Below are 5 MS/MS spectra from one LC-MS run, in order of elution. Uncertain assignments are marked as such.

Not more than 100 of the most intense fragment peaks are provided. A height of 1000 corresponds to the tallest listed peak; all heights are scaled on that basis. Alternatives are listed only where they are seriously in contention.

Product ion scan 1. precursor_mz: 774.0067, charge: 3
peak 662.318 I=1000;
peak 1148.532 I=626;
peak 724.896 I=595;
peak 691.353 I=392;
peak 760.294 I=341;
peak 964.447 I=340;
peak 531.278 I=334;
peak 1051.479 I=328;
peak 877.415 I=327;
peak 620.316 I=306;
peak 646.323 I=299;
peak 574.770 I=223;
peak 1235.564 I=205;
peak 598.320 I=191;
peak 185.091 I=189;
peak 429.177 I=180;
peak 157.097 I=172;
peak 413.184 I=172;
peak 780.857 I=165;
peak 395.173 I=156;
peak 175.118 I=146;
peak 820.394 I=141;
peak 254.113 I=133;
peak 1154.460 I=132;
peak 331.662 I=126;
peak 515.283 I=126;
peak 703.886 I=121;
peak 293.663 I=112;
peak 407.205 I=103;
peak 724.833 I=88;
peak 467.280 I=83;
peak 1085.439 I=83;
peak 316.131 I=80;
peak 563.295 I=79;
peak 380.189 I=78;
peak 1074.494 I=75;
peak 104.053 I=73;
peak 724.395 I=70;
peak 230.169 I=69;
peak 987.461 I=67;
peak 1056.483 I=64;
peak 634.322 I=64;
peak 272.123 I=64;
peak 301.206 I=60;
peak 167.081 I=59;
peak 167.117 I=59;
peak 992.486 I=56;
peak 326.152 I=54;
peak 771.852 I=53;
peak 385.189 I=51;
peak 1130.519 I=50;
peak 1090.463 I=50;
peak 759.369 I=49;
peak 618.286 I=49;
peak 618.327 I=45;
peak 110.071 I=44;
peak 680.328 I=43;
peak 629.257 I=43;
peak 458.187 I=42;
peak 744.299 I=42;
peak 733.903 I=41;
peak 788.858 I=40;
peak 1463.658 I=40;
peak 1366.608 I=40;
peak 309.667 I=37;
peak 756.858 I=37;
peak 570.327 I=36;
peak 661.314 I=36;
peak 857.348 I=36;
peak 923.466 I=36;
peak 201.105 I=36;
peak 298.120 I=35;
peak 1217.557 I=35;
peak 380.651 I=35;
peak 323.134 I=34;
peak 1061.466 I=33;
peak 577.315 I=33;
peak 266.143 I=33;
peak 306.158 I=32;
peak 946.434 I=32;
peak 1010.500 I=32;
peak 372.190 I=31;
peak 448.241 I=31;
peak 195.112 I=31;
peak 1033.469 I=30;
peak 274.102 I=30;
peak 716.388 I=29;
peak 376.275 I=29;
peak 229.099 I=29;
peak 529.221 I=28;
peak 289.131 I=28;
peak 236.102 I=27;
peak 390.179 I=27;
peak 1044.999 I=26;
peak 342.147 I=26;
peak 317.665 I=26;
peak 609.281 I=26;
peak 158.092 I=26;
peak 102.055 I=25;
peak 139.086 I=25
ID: (+229.16)-AM(+15.99)T(+79.97)MPPMSPSSGEAGGVTMR [near certain, 99%]
Mods: a TMT 6/10/11-plex tag on the N-terminus, oxidation on M2 and phosphorylation on T3 | Bonds covered: 18 of 19 | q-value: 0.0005 | Protein: Spectrin beta chain (sptbn2, A0AB32TRJ9) | Residues: 2359-2378 | Order taken from the database: G16-V17
Annotation:
175.118: y1
306.158: y2
407.205: y3
563.295: y5
620.316: y6
691.353: y7
820.394: y8
877.415: y9
964.447: y10
1051.479: y11
1148.532: y12
574.770: y12++
1235.564: y13
618.286: y13++
1366.608: y14
1463.658: y15
780.857: y16++
301.206: b1
448.241: b2
629.257: b3
760.294: b4
857.348: b5
1085.439: b7
158.092: y1-NH3
289.131: y2-NH3
390.179: y3-NH3
946.434: y10-H2O
1033.469: y11-H2O
1130.519: y12-H2O
1217.557: y13-H2O
609.281: y13-H2O++
771.852: y16-H2O++
531.278: b3-H3PO4
662.318: b4-H3PO4
759.369: b5-H3PO4
987.461: b7-H3PO4
1074.494: b8-H3PO4
1154.460: b8-H2O
157.097: int. GV
167.081: int. SP-H2O
167.117: int. PP-CO
185.091: int. SP
195.112: int. PP
201.105: int. MP-CO
229.099: int. MP
254.113: int. SPS-H2O
272.123: int. SPS
274.102: int. SGE
298.120: int. PMS-H2O
316.131: int. PMS
326.152: int. MPP
413.184: int. PPMS
458.187: int. PSSGE
529.221: int. PSSGEA
102.055: immonium E
104.053: immonium M
230.169: intact tag

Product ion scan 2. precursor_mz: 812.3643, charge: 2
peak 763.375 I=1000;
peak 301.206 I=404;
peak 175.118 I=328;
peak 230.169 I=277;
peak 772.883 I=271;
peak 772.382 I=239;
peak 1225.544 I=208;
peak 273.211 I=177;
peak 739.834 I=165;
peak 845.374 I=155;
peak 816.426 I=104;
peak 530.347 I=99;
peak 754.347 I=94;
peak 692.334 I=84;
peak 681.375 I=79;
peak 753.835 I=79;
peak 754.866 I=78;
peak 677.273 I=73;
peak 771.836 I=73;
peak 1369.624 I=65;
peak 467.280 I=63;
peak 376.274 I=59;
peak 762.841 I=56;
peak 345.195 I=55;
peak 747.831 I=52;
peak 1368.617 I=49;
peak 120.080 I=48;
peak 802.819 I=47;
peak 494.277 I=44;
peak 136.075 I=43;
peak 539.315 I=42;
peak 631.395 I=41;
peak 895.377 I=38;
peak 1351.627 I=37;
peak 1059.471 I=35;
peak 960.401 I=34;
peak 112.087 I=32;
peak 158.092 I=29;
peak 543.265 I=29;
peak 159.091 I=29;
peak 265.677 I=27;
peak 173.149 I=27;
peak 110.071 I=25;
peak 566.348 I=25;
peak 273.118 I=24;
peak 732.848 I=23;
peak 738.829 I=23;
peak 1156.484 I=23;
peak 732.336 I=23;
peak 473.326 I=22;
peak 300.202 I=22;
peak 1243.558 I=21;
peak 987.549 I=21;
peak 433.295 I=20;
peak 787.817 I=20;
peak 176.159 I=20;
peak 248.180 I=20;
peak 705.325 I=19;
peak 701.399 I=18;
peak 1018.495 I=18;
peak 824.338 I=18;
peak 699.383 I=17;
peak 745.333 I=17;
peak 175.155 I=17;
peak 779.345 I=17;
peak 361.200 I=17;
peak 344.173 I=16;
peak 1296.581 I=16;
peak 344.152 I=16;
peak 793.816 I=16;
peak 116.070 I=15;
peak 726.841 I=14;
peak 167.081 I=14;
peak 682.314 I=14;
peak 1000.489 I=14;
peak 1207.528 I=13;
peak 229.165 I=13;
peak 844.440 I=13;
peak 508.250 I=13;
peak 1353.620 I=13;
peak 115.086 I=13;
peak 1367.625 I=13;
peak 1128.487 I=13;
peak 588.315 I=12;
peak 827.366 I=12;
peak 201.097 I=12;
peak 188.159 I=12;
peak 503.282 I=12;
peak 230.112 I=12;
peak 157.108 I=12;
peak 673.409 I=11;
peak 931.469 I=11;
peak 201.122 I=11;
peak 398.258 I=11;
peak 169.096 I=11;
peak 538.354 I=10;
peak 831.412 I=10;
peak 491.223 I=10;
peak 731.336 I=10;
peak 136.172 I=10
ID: (+229.16)-APS(+79.97)VDYSSFADR [near certain, 99%]
Mods: a TMT 6/10/11-plex tag on the N-terminus and phosphorylation on S3 | Bonds covered: 8 of 11 | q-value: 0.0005 | Protein: C2 domain-containing protein 5 isoform X2 (c2cd5, A0AC58HST3) | Residues: 1023-1034 | Order taken from the database: F9-D11
Annotation:
175.118: y1
508.250: y4
682.314: y6
845.374: y7
960.401: y8
1059.471: y9
301.206: b1
398.258: b2
779.345: b5
157.108: y1-H2O
158.092: y1-NH3
273.118: y2-NH3
344.152: y3-NH3
491.223: y4-NH3
827.366: y7-H2O
1128.487: y10-H3PO4
1225.544: y11-H3PO4
467.280: b3-H3PO4
566.348: b4-H3PO4
681.375: b5-H3PO4
844.440: b6-H3PO4
931.469: b7-H3PO4
1018.495: b8-H3PO4
1351.627: b11-H3PO4
273.211: a1
763.375: precursor-H3PO4++
112.087: immonium R-NH3
120.080: immonium F
136.075: immonium Y
230.169: intact tag

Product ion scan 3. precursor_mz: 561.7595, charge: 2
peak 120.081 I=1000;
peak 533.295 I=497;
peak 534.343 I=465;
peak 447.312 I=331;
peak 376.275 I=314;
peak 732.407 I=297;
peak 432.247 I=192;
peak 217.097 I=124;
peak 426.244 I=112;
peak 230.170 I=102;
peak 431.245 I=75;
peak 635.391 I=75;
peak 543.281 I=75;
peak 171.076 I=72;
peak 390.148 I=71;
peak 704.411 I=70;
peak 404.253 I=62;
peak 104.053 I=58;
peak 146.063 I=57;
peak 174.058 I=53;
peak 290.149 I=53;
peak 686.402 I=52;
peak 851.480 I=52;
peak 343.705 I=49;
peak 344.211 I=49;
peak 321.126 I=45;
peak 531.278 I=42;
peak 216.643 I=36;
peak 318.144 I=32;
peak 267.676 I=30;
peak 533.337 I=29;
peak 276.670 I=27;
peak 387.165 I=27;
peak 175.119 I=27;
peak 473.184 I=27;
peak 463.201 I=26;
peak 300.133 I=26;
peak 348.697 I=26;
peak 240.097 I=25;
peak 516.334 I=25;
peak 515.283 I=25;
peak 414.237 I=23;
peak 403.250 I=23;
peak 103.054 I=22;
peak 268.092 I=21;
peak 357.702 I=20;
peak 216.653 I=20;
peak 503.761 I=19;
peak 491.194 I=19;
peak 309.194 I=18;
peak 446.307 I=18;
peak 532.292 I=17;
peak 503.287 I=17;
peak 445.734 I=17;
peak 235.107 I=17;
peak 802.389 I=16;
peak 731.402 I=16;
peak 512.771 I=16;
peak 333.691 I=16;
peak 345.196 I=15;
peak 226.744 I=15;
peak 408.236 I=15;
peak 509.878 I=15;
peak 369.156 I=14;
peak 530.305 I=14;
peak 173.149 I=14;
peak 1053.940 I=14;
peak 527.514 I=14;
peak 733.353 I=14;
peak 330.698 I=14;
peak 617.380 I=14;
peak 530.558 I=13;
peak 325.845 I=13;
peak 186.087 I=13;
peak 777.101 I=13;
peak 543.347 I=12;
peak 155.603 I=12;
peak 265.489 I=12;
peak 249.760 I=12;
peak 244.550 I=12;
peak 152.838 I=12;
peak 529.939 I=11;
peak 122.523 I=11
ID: (+42.01)-MFS(+79.97)TSAK(+229.16) [near certain, 99%]
Mods: acetylation on the N-terminus, phosphorylation on S3 and a TMT 6/10/11-plex tag on K7 | Bonds covered: 6 of 6 | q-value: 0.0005 | Protein: Small ribosomal subunit protein eS7 (rps7, P62084) | Residues: 1-7 | Order taken from the database: none
Annotation:
376.275: y1
447.312: y2
534.343: y3
635.391: y4
802.389: y5
174.058: b1
321.126: b2
516.334: y3-H2O
617.380: y4-H2O
309.194: y4-H2O++
704.411: y5-H3PO4
851.480: y6-H3PO4
426.244: y6-H3PO4++
390.148: b3-H3PO4
491.194: b4-H3PO4
146.063: a1
512.771: precursor-H3PO4++
104.053: immonium M
120.081: immonium F
230.170: intact tag

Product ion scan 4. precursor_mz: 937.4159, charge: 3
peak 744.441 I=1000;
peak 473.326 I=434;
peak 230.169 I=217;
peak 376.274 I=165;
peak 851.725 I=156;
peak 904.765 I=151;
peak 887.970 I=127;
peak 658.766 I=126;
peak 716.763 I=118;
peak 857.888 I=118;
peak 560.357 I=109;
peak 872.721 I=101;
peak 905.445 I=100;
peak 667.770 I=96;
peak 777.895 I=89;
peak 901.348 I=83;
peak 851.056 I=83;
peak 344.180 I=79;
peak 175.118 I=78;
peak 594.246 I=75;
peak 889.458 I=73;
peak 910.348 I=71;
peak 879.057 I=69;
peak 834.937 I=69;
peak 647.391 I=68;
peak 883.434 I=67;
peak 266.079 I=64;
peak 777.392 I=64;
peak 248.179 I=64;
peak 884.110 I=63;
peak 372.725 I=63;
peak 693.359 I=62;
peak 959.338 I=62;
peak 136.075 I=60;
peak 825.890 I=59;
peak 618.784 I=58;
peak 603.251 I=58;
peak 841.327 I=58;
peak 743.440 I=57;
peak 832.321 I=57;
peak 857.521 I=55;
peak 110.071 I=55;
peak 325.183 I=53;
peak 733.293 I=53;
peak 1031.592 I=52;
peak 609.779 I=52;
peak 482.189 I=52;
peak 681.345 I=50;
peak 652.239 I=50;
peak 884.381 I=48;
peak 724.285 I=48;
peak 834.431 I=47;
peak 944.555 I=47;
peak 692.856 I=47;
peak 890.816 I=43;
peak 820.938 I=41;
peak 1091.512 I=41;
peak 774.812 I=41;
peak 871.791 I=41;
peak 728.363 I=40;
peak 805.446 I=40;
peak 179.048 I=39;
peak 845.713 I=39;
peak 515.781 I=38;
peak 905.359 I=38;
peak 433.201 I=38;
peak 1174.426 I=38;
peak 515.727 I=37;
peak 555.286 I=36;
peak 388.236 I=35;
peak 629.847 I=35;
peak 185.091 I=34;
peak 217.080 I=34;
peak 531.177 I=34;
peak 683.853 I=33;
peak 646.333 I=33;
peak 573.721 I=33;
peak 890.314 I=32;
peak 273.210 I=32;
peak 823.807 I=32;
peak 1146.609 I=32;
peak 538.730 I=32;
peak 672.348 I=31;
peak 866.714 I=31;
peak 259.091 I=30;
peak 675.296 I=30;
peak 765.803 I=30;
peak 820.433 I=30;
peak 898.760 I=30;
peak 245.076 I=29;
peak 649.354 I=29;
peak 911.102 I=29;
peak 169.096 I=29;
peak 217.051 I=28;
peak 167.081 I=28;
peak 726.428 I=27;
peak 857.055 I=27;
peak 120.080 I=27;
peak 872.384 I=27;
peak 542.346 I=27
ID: (+229.16)-SASS(+79.97)HS(+79.97)DIEEMTDSSLPSSPK(+229.16) [toss-up, 55%]; (+229.16)-SAS(+79.97)SHS(+79.97)DIEEMTDSSLPSSPK(+229.16) [long shot, 35%]
The fragments leave the site open.
Annotation for the first candidate:
376.274: y1
473.326: y2
560.357: y3
647.391: y4
744.441: y5
372.725: y5++
857.521: y6
944.555: y7
1031.592: y8
1146.609: y9
388.236: b2
531.177: b7++
1174.426: b8
652.239: b9++
716.763: b10++
890.314: b13++
542.346: y3-H2O
726.428: y5-H2O
681.345: b5-H3PO4
482.189: b7-H3PO4++
538.730: b8-H3PO4++
603.251: b9-H3PO4++
667.770: b10-H3PO4++
733.293: b11-H3PO4++
823.807: b12-H2O++
841.327: b13-H3PO4++
167.081: int. PS-H2O
185.091: int. PS
217.080: int. TD
259.091: int. EE
110.071: immonium H
230.169: intact tag
890.816: b13++ M+1

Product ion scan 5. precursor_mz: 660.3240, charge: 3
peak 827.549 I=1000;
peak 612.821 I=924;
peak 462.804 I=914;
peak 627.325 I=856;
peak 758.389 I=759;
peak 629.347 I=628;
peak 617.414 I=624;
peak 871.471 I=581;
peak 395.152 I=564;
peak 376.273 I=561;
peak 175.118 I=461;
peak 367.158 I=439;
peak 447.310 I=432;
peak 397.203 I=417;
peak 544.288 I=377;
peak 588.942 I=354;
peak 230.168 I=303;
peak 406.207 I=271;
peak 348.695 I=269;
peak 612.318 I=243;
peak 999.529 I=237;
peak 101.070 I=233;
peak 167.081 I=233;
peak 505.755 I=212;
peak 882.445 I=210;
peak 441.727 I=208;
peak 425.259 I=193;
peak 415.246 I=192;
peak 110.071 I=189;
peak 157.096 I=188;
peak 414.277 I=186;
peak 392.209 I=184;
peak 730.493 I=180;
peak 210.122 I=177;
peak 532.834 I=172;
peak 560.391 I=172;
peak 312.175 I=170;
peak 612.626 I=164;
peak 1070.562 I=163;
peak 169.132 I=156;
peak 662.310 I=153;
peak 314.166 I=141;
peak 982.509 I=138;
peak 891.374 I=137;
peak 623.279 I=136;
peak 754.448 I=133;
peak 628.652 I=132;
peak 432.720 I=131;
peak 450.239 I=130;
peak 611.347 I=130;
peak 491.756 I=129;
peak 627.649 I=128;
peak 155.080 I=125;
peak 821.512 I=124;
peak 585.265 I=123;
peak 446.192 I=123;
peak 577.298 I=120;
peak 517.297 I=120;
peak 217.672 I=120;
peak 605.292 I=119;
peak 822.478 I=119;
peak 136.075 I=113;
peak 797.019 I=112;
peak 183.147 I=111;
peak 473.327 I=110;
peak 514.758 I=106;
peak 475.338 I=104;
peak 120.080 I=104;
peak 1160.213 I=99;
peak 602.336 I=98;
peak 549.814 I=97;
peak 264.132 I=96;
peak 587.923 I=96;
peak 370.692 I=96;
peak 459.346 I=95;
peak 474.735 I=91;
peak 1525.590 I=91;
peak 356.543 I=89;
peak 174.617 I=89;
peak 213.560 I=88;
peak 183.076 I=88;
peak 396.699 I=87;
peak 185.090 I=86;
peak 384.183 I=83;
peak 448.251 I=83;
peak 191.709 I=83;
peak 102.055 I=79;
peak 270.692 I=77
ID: (+229.16)-GQET(+79.97)PSAQLEGFLHR [near certain, 98%]
Mods: a TMT 6/10/11-plex tag on the N-terminus and phosphorylation on T4 | Bonds covered: 10 of 14 | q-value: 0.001 | Protein: Spectrin beta chain (sptbn1, A0AB13A3L2) | Residues: 2096-2110 | Order taken from the database: G1-Q2, T4-S6, G11-F12
Annotation:
175.118: y1
312.175: y2
425.259: y3
629.347: y5
758.389: y6
871.471: y7
999.529: y8
1070.562: y9
415.246: b2
544.288: b3
612.318: y5-NH3
370.692: y6-H2O++
982.509: y8-NH3
491.756: y8-NH3++
627.325: b4-H3PO4
891.374: b6-H2O
882.445: b7-H3PO4
384.183: int. PSAQ
101.070: immonium Q
102.055: immonium E
110.071: immonium H
120.080: immonium F
230.168: intact tag

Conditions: This sample is of Danio rerio origin. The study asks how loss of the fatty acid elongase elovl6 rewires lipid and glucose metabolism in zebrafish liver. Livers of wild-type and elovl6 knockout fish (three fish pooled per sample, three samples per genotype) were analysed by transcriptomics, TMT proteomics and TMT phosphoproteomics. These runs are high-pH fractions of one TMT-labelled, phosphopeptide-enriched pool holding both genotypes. The sample: material: liver; extract: IMAC phosphopeptide enrichment; tmt mix: wild type and elovl6 knockout livers. Proteolysis: trypsin. The instrument was Q Exactive Plus, and the fragmentation method was HCD.